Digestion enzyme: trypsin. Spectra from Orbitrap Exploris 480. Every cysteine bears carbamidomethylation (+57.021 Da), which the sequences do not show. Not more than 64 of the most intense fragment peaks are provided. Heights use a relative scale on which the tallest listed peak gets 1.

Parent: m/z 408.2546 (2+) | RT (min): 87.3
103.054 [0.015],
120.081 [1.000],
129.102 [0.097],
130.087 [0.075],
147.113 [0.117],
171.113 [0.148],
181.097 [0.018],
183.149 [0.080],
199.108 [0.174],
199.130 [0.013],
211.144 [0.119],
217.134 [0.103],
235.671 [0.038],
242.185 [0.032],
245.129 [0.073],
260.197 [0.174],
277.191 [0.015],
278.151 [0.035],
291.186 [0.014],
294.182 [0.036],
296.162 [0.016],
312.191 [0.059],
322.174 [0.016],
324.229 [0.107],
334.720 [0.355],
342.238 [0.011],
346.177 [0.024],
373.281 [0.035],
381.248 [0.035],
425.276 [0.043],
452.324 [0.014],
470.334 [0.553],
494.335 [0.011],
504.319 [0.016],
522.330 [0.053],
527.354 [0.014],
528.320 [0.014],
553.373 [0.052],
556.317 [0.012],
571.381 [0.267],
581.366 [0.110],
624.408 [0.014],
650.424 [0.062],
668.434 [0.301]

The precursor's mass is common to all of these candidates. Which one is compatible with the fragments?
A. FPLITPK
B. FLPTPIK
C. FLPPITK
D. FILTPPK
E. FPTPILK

It's E: FPTPILK. Counting the matched b and y ions gives 5 for A, 5 for B, 3 for C, 3 for D and 11 for E.

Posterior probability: 99%
Fragment matches: 147.113 (y1); 260.197 (y2); 373.281 (y3); 470.334 (y4); 235.671 (y4 2+); 571.381 (y5); 668.434 (y6); 334.720 (y6 2+); 245.129 (b2); 346.177 (b3); 556.317 (b5); 129.102 (y1-H2O); 130.087 (y1-NH3); 242.185 (y2-H2O); 452.324 (y4-H2O); 553.373 (y5-H2O); 277.191 (y5-H2O 2+); 650.424 (y6-H2O); 217.134 (a2); 528.320 (a5); 171.113 (internal PT-CO); 181.097 (internal PT-H2O); 183.149 (internal PI-CO); 199.108 (internal PT); 211.144 (internal PI); 278.151 (internal PTP-H2O); 294.182 (internal TPI-H2O); 296.162 (internal PTP); 312.191 (internal TPI); 324.229 (internal PIL); 425.276 (internal TPIL); 522.330 (internal PTPIL); 120.081 (immonium F)